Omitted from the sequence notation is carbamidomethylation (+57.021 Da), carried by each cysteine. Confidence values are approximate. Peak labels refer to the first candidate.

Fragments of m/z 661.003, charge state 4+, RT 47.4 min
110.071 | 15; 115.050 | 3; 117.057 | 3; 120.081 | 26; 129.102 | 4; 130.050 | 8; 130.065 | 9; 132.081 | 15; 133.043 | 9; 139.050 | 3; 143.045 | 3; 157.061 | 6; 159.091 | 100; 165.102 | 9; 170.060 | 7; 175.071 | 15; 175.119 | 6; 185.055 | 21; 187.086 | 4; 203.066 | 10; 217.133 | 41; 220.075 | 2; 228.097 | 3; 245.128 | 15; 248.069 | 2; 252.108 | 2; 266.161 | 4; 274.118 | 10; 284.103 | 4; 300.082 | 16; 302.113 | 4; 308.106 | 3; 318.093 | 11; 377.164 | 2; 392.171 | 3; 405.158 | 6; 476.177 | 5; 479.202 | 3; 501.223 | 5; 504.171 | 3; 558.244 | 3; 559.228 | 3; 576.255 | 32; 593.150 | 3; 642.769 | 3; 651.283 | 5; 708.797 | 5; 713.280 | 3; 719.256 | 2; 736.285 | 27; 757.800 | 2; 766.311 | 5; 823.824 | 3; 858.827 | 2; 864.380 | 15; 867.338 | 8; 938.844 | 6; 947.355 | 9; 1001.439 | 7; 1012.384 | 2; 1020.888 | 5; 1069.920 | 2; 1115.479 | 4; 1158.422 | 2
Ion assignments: 175.119 is y1 +R | 392.171 is y3 +GC | 479.202 is y4 +S | 576.255 is y5 +P | 736.285 is y6 +C | 864.380 is y7 +K | 1001.439 is y8 +H | 501.223 is y8^2+ | 1115.479 is y9 +N | 558.244 is y9^2+ | 651.283 is y10^2+ +W | 708.797 is y11^2+ +D | 766.311 is y12^2+ +D | 823.824 is y13^2+ +D | 867.338 is y14^2+ +S | 947.355 is y15^2+ +C | 1020.888 is y16^2+ +F | 713.280 is y17^3+ +P | 203.066 is b2 +DS | 318.093 is b3 +D | 504.171 is b4 +W | 559.228 is y5-17 | 719.256 is y6-17 | 642.769 is y10-17^2+ | 757.800 is y12-17^2+ | 858.827 is y14-17^2+ | 938.844 is y15-17^2+ | 1012.384 is y16-17^2+ | 185.055 is b2-18 | 300.082 is b3-18 | 175.071 is a2 | 476.177 is a4 | 217.133 is PF-28 internal | 220.075 is CS-28 internal | 245.128 is PF internal | 248.069 is CS internal | 252.108 is NH internal | 266.161 is HK internal | 274.118 is DW-28 internal | 302.113 is DW internal | 308.106 is FC internal | 405.158 is PFC internal | 110.071 is H immonium | 120.081 is F immonium | 133.043 is C(cam) immonium | 159.091 is W immonium
Interpretation: DSDWPFCSDDDWNHKCPSGCR
Confidence: 0.99
Monoisotopic mass: 2639.9853 Da; Matched intensity: 85%; Bonds covered: 18 of 20; Protein match: Fibrinogen alpha chain (Fga, E9PV24); Location: 50-70; Protein's organism: Mus musculus; Residues whose order the peaks leave open: D1-S2, G19-C20

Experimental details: The material is from Mus musculus. The study used heparin affinity proteomics to identify heparin-binding proteins in pancreas and plasma of normal mice and mice with caerulein-induced acute pancreatitis. This dataset covers the heparin-bound fraction of plasma from normal mice and mice with acute pancreatitis. Conditions of this sample: strain: CD1; material: plasma; extract: heparin-bound fraction; health: normal pancreas. Digestion enzyme: trypsin. For these measurements the instrument was Q Exactive.